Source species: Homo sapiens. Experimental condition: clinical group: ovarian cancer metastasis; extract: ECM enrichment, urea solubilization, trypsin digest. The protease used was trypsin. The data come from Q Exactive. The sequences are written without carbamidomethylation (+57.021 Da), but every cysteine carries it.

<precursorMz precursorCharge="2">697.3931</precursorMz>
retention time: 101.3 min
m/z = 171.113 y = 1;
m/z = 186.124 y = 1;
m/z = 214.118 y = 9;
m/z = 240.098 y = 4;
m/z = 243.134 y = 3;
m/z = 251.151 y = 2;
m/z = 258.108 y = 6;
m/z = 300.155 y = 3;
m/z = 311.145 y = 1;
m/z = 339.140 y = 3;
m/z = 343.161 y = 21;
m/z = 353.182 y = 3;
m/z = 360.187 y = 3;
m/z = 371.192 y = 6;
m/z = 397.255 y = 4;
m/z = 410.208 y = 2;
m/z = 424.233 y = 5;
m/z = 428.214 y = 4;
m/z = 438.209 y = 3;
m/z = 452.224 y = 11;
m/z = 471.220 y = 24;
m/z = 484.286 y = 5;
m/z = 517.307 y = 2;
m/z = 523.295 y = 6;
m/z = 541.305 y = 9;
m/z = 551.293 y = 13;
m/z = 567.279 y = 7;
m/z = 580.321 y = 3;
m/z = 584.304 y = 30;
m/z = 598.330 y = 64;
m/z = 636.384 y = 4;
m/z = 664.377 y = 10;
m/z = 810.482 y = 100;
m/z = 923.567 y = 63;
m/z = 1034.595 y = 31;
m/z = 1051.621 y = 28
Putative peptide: [+43.0058]-GLEQLLVGGSHLK - fairly high, 85%
Chemical formula: C61H104N18O19
Matched intensity: 88%
Backbone bonds with an ion: 8 of 12
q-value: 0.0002
Protein: Collagen alpha-1(VI) chain (COL6A1, P12109)
Position in protein: 136-148
Organism: Homo sapiens
Order taken from the database: G1-L2, L6-V7, H11-K13
Labelled peaks: 186.124: a2 | 214.118: b2 | 240.098: EQ-H2O internal | 243.134: LE internal | 251.151: HL internal | 258.108: EQ internal | 339.140: GGSH internal | 343.161: b3 | 353.182: LEQ-H2O internal | 371.192: LEQ internal | 397.255: y3 | 471.220: b4 | 484.286: y4 | 517.307: y10-H2O++ | 523.295: y5-H2O | 541.305: y5 | 567.279: b5-NH3 | 580.321: y6-H2O | 584.304: b5 | 598.330: y6 | 810.482: y8 | 923.567: y9 | 1034.595: y10-NH3 | 1051.621: y10